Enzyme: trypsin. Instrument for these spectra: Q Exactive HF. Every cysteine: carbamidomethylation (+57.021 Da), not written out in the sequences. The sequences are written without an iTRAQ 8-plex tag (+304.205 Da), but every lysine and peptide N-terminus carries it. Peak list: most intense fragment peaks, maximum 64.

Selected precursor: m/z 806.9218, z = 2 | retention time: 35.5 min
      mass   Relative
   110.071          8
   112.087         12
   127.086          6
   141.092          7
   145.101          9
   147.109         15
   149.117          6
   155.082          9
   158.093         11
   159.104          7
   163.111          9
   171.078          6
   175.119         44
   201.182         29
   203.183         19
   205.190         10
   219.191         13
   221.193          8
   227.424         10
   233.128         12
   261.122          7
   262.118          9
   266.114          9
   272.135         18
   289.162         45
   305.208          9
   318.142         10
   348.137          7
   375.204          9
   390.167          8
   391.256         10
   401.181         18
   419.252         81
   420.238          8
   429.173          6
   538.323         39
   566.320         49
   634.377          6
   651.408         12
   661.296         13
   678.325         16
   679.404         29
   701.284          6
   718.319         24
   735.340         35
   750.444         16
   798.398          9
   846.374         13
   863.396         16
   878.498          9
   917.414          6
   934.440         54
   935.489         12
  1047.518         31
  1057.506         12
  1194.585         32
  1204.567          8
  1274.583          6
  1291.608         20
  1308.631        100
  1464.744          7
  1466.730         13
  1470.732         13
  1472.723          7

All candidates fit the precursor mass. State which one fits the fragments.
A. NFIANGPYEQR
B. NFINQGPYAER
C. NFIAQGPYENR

C

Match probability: 99%
Assignments:
112.087  imm. R-NH3
127.086  internal GP-CO
155.082  internal GP
158.093  y1-NH3
175.119  y1
233.128  internal PY-CO
261.122  internal PY
272.135  y2-NH3
289.162  y2
318.142  internal GPY
390.167  internal PYE
391.256  a1
401.181  y3-NH3
419.252  b1
538.323  a2
566.320  b2
651.408  a3
661.296  y5-NH3
678.325  y5
679.404  b3
718.319  y6-NH3
735.340  y6
750.444  b4
798.398  prec-NH3 2+
846.374  y7-NH3
863.396  y7
878.498  b5
917.414  y8-NH3
934.440  y8
1047.518  y9
1194.585  y10